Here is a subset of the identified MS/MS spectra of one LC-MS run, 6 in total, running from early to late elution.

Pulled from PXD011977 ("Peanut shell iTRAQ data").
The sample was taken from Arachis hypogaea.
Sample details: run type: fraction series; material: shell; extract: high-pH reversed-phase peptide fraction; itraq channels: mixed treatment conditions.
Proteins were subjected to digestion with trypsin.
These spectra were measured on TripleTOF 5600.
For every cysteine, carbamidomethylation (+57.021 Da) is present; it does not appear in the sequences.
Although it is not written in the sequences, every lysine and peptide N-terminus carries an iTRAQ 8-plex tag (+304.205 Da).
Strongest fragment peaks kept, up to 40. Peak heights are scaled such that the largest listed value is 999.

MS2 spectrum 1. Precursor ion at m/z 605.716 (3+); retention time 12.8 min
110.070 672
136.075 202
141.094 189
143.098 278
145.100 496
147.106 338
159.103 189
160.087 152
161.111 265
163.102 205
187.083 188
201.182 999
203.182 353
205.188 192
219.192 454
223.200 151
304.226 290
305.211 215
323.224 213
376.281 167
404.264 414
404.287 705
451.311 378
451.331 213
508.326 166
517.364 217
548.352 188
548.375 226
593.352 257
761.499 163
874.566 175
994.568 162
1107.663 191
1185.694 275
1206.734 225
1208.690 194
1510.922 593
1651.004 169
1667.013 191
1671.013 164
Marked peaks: 451.311 y1 | 548.375 y2 | 761.499 y4 | 874.566 y5 | 1185.694 y8 | 593.352 y8++ | 404.287 b1 | 517.364 b2 | 376.281 a1 | 110.070 H immonium | 305.211 tag ion
Proposed peptide: VILSSHLGRPK
Estimated confidence: 99%
Bonds covered: 7 of 10
Order not shown by the fragments: S4-H6, G8-R9

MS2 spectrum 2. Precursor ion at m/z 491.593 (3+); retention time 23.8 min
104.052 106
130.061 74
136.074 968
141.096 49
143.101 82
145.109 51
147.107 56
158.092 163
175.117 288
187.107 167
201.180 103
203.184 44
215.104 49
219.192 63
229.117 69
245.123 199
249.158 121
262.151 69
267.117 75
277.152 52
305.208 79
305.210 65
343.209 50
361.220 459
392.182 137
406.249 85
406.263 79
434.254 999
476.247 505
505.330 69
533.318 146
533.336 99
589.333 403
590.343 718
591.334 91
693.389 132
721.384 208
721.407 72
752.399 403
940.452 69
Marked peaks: 175.117 y1 | 262.151 y2 | 361.220 y3 | 476.247 y4 | 589.333 y5 | 752.399 y6 | 940.452 y8 | 434.254 b1 | 533.318 b2 | 590.343 b3 | 721.384 b4 | 158.092 y1-NH3 | 245.123 y2-NH3 | 343.209 y3-H2O | 406.263 a1 | 505.330 a2 | 693.389 a4 | 187.107 int(VS) | 215.104 int(DV) | 229.117 int(LD) | 249.158 int(YL-CO) | 277.152 int(YL) | 392.182 int(YLD) | 104.052 M immonium | 136.074 Y immonium | 305.210 tag ion
Proposed peptide: EVGMYLDVSR
Estimated confidence: 99%
Bonds covered: 9 of 9
Order not shown by the fragments: none

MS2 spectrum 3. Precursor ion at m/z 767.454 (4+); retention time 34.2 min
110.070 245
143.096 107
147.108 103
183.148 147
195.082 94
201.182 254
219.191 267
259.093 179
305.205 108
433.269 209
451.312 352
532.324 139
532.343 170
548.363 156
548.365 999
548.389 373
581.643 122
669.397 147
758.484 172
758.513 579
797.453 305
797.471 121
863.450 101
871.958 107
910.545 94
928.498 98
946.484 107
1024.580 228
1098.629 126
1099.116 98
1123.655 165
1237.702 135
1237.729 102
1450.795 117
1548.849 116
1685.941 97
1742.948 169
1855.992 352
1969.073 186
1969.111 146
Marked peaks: 451.312 y1 | 548.365 y2 | 758.513 y4 | 433.269 b1 | 532.343 b2 | 669.397 b3 | 797.453 b4 | 910.545 b5 | 1024.580 b6 | 1123.655 b7 | 1237.702 b8 | 1548.849 b11 | 1742.948 b13 | 871.958 b13++ | 581.643 b13+++ | 1855.992 b14 | 928.498 b14++ | 1969.073 b15 | 1098.629 b17++ | 863.450 b13-NH3++ | 110.070 H immonium
Proposed peptide: QVHQLNVNPDVHGILVQLPLPK
Estimated confidence: 99%
Bonds covered: 16 of 21
Species: Arachis hypogaea
Order not shown by the fragments: P9-V11, H12-G13, V16-Q17, P19-L20

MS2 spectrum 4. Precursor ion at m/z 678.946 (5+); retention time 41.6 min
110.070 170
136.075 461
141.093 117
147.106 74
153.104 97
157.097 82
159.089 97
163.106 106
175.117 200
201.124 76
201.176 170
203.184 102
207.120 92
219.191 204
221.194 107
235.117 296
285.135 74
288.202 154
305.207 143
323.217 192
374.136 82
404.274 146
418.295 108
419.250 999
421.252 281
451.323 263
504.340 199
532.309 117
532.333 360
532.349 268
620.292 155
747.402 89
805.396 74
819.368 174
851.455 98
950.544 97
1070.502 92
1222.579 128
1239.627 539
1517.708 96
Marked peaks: 175.117 y1 | 421.252 y3 | 1517.708 y12 | 1070.502 y17++ | 419.250 b1 | 532.333 b2 | 620.292 y5-NH3 | 1222.579 y10-NH3 | 504.340 a2 | 207.120 int(PH-CO) | 235.117 int(PH) | 110.070 H immonium | 136.075 Y immonium
Proposed peptide: NLLSPSTPHFFNTLYDPYREGTDFVR
Estimated confidence: 90%
Bonds covered: 6 of 25
Species: Arachis hypogaea
Order not shown by the fragments: L3-H9, F10-L14, Y15-D23, F24-V25

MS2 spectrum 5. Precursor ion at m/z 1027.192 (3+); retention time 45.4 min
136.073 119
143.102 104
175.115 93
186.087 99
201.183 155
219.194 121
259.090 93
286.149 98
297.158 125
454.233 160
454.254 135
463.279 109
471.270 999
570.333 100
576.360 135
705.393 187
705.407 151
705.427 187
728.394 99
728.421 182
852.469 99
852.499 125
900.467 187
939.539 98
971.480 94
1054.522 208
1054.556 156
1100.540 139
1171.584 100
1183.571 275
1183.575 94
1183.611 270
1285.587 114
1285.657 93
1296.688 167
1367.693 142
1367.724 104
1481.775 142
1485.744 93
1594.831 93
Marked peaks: 471.270 y4 | 570.333 y5 | 728.394 y7 | 900.467 y9 | 971.480 y10 | 1100.540 y11 | 1171.584 y12 | 1485.744 y15 | 463.279 b2 | 576.360 b3 | 705.407 b4 | 852.469 b5 | 1054.522 b7 | 1183.575 b8 | 1367.693 b10 | 1594.831 b12 | 286.149 y2-NH3 | 454.233 y4-NH3 | 186.087 int(AN)
Proposed peptide: GTLEFSDELANLSINAEAGDSAVPAQR
Estimated confidence: 99%
Bonds covered: 15 of 26
Species: Arachis hypogaea
Order not shown by the fragments: G1-T2, S6-D7, L9-A10, N11-L12, S13-N15, G19-D20, S21-A22, P24-R27

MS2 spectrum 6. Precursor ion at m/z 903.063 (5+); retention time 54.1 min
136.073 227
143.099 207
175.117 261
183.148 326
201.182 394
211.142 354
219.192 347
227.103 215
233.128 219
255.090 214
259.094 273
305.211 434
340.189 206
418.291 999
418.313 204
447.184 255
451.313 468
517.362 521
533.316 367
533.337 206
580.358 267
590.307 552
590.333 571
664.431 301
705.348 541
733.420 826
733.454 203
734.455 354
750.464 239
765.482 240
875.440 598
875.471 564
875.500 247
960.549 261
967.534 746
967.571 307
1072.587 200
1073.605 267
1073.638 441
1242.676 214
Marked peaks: 175.117 y1 | 590.333 y6 | 705.348 y7 | 875.471 y9 | 418.291 b1 | 517.362 b2 | 664.431 b3 | 765.482 b4 | 967.534 b6 | 1242.676 b9 | 447.184 int(PYGE) | 136.073 Y immonium | 305.211 tag ion
Proposed peptide: IVFTSDFAGISAEPISNPHHYQPYGEIFTIGLDGSGLTR
Estimated confidence: 90%
Bonds covered: 10 of 38
Species: Arachis hypogaea
Order not shown by the fragments: S5-D6, F7-G9, I10-I30, G31-L32, G34-T38